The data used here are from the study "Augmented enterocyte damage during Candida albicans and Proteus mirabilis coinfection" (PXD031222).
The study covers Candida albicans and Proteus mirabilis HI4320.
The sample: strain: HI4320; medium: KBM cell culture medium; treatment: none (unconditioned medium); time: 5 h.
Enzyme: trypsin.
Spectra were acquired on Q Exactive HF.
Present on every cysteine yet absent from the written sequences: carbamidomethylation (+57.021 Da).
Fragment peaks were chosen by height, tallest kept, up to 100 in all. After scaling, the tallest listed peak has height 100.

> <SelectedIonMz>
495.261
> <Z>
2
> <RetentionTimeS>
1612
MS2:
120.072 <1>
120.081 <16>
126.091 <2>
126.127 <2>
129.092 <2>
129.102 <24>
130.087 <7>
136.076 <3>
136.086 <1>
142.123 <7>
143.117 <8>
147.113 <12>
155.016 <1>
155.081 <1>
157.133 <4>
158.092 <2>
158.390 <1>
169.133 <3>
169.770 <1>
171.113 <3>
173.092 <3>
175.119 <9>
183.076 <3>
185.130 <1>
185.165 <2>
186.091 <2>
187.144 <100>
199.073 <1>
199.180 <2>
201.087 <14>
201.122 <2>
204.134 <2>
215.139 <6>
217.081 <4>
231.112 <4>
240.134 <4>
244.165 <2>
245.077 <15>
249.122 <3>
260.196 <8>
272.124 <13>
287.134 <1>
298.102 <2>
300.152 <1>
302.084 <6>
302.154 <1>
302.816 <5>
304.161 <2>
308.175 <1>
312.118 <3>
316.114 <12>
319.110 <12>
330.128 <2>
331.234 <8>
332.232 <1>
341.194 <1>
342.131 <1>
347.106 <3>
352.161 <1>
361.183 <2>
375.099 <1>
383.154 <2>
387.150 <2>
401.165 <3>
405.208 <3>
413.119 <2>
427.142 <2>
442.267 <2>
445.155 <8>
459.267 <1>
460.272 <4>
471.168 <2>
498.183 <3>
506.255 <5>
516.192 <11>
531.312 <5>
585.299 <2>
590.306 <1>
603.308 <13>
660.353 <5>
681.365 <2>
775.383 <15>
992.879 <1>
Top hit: TLDEAEAIK
Certainty: 99%
Modifications: none
Formula: C42H72N10O17
Matched intensity: 52%
Cleavages seen: 7 of 8
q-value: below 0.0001
Taxon: Proteus mirabilis
Observed mass: 988.507 Da
Order taken from the database: T1-L2
Assignments:
129.102	y1-H2O
130.087	y1-NH3
147.113	y1
187.144	a2
215.139	b2
260.196	y2
272.124	int. AEA
298.102	int. DEA-H2O
312.118	int. EAE-H2O
316.114	int. DEA
330.128	int. EAE
331.234	y3
401.165	int. EAEA
442.267	y4-H2O
445.155	int. DEAE
460.272	y4
531.312	y5
660.353	y6
775.383	y7